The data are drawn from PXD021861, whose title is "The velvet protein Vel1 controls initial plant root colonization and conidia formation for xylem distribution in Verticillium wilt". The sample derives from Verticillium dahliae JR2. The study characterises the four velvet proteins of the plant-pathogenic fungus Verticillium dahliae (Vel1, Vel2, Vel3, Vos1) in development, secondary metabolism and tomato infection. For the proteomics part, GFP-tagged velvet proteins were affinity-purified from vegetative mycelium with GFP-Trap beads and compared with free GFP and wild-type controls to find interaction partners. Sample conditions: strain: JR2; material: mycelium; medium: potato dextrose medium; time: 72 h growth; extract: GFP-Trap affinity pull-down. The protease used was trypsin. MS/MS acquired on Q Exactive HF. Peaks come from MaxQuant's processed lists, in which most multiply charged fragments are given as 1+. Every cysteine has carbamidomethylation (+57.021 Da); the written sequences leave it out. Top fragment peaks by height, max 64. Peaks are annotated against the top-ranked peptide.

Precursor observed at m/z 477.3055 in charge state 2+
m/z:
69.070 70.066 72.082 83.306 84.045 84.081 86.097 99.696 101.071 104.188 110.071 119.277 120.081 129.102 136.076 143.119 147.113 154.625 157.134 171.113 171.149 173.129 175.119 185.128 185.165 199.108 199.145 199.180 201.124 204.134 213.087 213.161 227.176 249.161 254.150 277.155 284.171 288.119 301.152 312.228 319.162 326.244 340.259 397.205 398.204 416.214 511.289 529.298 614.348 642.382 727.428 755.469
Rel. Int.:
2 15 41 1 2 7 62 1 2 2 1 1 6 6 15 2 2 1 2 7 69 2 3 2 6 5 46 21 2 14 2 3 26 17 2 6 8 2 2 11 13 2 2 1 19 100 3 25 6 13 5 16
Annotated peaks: {"147.113": "y1 +K", "204.134": "y2 +G", "319.162": "y3 +N[+0.9840]", "416.214": "y4 +P", "529.298": "y5 +L", "642.382": "y6 +L", "755.469": "y7 +I", "199.145": "b2 +VV", "312.228": "b3 +I", "129.102": "y1-H2O", "301.152": "y3-H2O", "398.204": "y4-H2O", "171.149": "a2", "185.165": "int. VI-CO", "199.180": "int. IL-CO", "213.087": "int. PN[+0.9840]", "213.161": "int. VI", "227.176": "int. IL", "326.244": "int. VIL", "340.259": "int. ILL", "70.066": "imm P", "72.082": "imm V", "84.081": "imm K-NH3", "86.097": "imm L/I"}
Proposed sequence: VVILLPN[+0.9840]GK [99%]
Modified residues: deamidation on N7
Calculated monoisotopic mass: 952.5957 Da
Precursor mass error: +0.8 ppm
Share of listed intensity explained: 83%
Bonds covered: 7 of 8
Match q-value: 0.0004
Protein's organism: Verticillium dahliae